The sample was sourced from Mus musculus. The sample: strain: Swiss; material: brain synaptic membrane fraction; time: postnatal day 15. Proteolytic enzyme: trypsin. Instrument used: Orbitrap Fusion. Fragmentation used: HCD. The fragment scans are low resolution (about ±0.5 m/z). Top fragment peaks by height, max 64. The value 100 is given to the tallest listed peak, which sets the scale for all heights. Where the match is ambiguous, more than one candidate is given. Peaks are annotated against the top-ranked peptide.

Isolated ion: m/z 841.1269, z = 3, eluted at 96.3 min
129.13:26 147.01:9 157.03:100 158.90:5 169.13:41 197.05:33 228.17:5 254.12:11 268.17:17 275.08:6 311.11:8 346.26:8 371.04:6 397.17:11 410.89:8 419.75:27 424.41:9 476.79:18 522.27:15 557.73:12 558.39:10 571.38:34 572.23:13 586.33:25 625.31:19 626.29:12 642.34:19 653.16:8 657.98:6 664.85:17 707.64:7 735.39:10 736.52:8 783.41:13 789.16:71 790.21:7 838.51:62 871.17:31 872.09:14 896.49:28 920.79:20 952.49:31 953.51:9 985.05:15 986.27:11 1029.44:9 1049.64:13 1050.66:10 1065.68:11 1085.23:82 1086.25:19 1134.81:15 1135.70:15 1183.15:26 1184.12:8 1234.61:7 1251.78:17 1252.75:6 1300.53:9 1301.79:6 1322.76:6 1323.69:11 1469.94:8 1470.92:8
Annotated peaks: 147.01 [y1 +K] | 275.08 [y2 +Q] | 346.26 [y3 +A] | 571.38 [y5 +PK] | 642.34 [y6 +A] | 838.51 [y8 +PV] | 419.75 [y8^2] | 952.49 [y9 +N] | 476.79 [y9^2] | 1065.68 [y10 +L] | 1251.78 [y12 +GE] | 1322.76 [y13 +A] | 1469.94 [y14 +F] | 735.39 [y14^2] | 871.17 [y17^2 +SAL] | 920.79 [y18^2 +V] | 985.05 [y19^2 +E] | 1049.64 [y20^2 +E] | 1085.23 [y21^2 +A] | 1134.81 [y22^2 +V] | 1183.15 [y23^2 +P] | 789.16 [y23^3] | 157.03 [b2 +GV] | 254.12 [b3 +P] | 625.31 [y6-NH3] | 1234.61 [y12-NH3] | 129.13 [a2 or y1-H2O] | 572.23 [y5+i] | 953.51 [y9+i] | 1252.75 [y12+i] | 1470.92 [y14+i]
Best hit: GVPVAEEVSALFAGELNPVAPKAQK
Confidence: secure, 99%
Modifications: none
Molecular formula: C114H185N29O35
Theoretical neutral mass: 2520.3588 Da
Explained intensity: 63%
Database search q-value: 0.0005
Protein: AP-3 complex subunit delta-1 (Ap3d1, O54774)
Protein positions: 589-613
Taxon: Mus musculus
Measured neutral mass: 2520.359 Da